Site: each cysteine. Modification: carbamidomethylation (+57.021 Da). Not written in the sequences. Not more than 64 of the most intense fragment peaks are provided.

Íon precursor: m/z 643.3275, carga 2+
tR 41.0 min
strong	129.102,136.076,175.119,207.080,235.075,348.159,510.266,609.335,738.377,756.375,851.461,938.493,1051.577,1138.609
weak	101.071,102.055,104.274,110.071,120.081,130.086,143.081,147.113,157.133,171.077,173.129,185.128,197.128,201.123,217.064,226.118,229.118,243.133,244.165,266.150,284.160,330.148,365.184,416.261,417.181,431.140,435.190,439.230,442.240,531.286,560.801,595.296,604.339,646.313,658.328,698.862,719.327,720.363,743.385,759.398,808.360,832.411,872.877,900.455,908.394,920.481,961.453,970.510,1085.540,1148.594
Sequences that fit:
  M(ox)SLSLEVATYR	near certain
Precursor mass error: +1.6 ppm
Explained intensity: 71%
Bond coverage: 9 of 10
From protein: Nestin (NES, P48681)
Protein positions: 293-303
Neutral mass: 1284.640 Da
Explained peaks: 938.493 [y(8)], 738.377 [y(6)], 851.461 [y(7)], 1051.577 [y(9)], 235.075 [b(2)], 609.335 [y(5)], 348.159 [b(3)], 510.266 [y(4)], 175.119 [y(1)], 1138.609 [y(10)], 207.080 [a(2)], 136.076 [imm(Y)], 284.160 [b(3)-CH4SO], 173.129 [internal-SL-CO], 201.123 [internal-SL], 330.148 [b(3)-H2O], 417.181 [b(4)-H2O], 439.230 [y(3)], 102.055 [imm(E)], 920.481 [y(8)-H2O], 171.077 [b(2)-CH4SO], 560.801 [y(10)-H2O^2], 435.190 [b(4)], 229.118 [internal-EV], 243.133 [internal-LE], 217.064 [b(2)-H2O], 720.363 [y(6)-H2O]

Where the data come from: Species sampled: Homo sapiens. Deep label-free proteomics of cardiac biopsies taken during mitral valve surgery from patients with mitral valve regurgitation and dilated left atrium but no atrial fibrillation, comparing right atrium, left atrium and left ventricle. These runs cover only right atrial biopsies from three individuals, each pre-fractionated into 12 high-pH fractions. The sample: material: right atrium biopsy; clinical group: mitral valve regurgitation; fraction: 1. For digestion, trypsin was used. MS2 spectra: HCD, acquired on Q Exactive.